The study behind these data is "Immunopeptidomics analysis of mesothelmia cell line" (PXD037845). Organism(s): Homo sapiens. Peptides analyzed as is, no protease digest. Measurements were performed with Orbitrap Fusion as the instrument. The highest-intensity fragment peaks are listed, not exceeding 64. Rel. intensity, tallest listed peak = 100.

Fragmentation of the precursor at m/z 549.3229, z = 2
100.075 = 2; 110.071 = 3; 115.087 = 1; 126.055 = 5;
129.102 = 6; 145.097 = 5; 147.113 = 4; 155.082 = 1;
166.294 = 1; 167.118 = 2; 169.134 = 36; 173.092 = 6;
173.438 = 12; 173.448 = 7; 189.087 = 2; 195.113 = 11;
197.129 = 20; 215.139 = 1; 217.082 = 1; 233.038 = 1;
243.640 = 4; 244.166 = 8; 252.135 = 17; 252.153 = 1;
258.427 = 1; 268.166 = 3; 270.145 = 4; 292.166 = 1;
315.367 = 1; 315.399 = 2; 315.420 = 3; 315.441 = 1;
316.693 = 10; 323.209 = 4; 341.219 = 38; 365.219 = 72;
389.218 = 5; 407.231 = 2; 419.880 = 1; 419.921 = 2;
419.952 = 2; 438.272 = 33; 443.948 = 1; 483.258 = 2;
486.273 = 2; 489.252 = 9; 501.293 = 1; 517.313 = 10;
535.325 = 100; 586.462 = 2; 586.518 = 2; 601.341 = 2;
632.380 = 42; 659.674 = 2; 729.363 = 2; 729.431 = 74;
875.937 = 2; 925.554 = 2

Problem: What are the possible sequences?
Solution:
1. ATPVPPPPPPK: almost certain

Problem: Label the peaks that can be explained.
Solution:
ion	m/z
y1-H2O	129.102
a2	145.097
y1	147.113
b2-H2O	155.082
internal PP-CO	167.118
internal PV-CO	169.134
b2	173.092
internal PP	195.113
internal PV	197.129
y2	244.166
b3-H2O	252.135
y5^2+	268.166
b3	270.145
internal PPP	292.166
y6^2+	316.693
y3-H2O	323.209
y3	341.219
y7^2+	365.219
internal PPPP	389.218
y4	438.272
internal PPPPP	486.273
y5	535.325
y6	632.380
y7	729.431
y9	925.554

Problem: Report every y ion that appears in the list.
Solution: y1, y2, y3, y4, y5, y6, y7 and y9.